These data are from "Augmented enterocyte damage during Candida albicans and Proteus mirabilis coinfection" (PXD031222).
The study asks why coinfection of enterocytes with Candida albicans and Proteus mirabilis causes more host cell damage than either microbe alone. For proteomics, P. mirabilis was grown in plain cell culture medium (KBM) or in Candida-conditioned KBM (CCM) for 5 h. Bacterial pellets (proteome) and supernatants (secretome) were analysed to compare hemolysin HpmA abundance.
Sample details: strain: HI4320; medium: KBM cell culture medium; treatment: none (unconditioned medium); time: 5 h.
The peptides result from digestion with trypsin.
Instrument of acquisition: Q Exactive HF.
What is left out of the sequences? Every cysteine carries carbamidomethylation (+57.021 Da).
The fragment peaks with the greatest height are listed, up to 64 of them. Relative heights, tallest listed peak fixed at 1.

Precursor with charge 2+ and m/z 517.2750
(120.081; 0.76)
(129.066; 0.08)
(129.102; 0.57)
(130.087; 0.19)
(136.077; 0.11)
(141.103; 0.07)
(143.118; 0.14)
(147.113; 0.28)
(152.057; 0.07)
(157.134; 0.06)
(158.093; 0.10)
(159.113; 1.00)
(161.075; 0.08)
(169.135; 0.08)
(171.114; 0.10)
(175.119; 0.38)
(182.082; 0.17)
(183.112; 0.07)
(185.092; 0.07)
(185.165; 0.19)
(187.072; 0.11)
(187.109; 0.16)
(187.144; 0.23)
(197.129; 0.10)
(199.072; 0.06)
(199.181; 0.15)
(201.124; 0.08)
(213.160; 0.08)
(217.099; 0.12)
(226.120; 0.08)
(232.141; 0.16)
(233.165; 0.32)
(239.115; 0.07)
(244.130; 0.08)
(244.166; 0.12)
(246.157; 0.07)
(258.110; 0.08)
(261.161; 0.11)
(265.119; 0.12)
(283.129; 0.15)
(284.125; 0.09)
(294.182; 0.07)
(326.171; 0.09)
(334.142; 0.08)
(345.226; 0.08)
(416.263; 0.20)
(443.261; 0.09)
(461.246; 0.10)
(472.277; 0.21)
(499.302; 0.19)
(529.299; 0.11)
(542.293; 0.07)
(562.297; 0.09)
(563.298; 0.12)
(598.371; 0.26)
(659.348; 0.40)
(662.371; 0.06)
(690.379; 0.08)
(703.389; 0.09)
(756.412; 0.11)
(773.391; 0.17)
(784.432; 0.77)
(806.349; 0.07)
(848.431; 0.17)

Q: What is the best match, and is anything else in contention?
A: IFNPTTQGR (confidence 99%)

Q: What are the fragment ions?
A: 120.081 [imm F], 158.093 [y1-NH3+], 175.119 [y1+], 232.141 [y2+], 233.165 [a2+], 261.161 [b2+], 461.246 [y4+], 562.297 [y5+], 659.348 [y6+], 773.391 [y7+]